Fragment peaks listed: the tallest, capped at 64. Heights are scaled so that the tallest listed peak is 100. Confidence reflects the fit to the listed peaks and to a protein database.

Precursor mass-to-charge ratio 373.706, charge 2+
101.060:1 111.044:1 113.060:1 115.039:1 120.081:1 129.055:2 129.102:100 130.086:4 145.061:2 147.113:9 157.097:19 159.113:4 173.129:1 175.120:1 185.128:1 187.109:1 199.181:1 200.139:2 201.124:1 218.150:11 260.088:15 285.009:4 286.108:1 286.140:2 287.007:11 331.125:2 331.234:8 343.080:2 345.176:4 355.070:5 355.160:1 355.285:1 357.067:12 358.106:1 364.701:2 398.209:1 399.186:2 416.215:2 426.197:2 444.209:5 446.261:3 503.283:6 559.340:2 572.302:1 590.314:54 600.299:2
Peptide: GVSGDLAK
Est. probability: 99%
Modified residues: none
Theoretical neutral mass: 745.3970 Da
Bonds covered: 6 of 7
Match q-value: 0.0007
Species: Burkholderia thailandensis
Measured neutral mass: 745.397 Da
Order not shown by the fragments: G1-V2
Assigned peaks:
- 129.10: a2
- 590.31: y6
- 157.10: b2
- 260.09: internal SGD
- 218.15: y2
- 147.11: y1
- 331.23: y3
- 503.28: y5
- 130.09: y1-NH3
- 159.11: internal VS-CO
- 446.26: y4
- 364.70: precursor-H2O++
- 145.06: internal SG
- 200.14: y2-H2O
- 600.30: b7
- 286.14: internal GDL
- 201.12: y2-NH3
- 572.30: y6-H2O
- 185.13: internal LA
- 187.11: internal VS

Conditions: The study covers Homo sapiens and Burkholderia thailandensis. The study applies BONCAT labelling (azidonorleucine incorporated through an engineered methionyl-tRNA synthetase, then biotin click chemistry and streptavidin enrichment) to Burkholderia thailandensis. It profiles the bacterial proteome during infection of A549 human lung epithelial cells and compares it with bacterial monoculture in LB. Input lysates and enriched eluates were analysed, with three biological replicates per condition for the quantitative comparison. Click reaction with biotin-alkyne and streptavidin enrichment; short SDS-PAGE lane cut into 10 bands, in-gel trypsin digestion; nanoLC C18 coupled to Q Exactive, data-dependent top-15, label-free spectral counting. Sample conditions: extract: total lysate (input); fraction: gel band 9. Proteins were proteolysed with trypsin. The experiment used Q Exactive as its mass spectrometer.